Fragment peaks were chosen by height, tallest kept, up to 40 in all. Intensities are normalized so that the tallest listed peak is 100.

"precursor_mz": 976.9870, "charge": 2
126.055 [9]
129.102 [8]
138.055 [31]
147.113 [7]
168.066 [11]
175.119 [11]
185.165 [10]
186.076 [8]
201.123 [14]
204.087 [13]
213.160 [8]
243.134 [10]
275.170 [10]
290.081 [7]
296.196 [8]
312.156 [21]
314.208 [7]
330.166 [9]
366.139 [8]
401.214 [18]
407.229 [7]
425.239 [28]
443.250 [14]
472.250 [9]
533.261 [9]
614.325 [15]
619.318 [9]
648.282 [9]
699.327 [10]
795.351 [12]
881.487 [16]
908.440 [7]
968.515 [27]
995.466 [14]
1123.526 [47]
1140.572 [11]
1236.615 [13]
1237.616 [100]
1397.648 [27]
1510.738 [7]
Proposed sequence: ELSLLC(cam)PGDSPAVAAAPER
Match confidence: almost certain
Modified residues: carbamidomethylation on C6 | Error: -4.0 ppm | Cleavages seen: 12 of 18 | Protein match: Actin-like protein 7B (ACTL7B, Q9Y614) | Location: 358-376 | Measured neutral mass: 1951.959 Da | Order not fixed by the main ion series: E1-L2, G8-D9, P11-V13, P17-E18
Annotated peaks:
ion	m/z
y1	175.12
internal-LS	201.12
b2	243.13
internal-LSL-H2O	296.20
b3-H2O	312.16
internal-LSL	314.21
b3	330.17
y3	401.21
b4-H2O	425.24
b4	443.25
y4	472.25
y6	614.33
y13^2	619.32
y14^2	699.33
y9	881.49
y10	968.52
y12	1140.57
y13	1237.62
y14	1397.65
y15	1510.74

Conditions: Derived from Homo sapiens. Conditions of this sample: material: ejaculated spermatozoa. Digestion protease: trypsin. Fragmentation was carried out by HCD.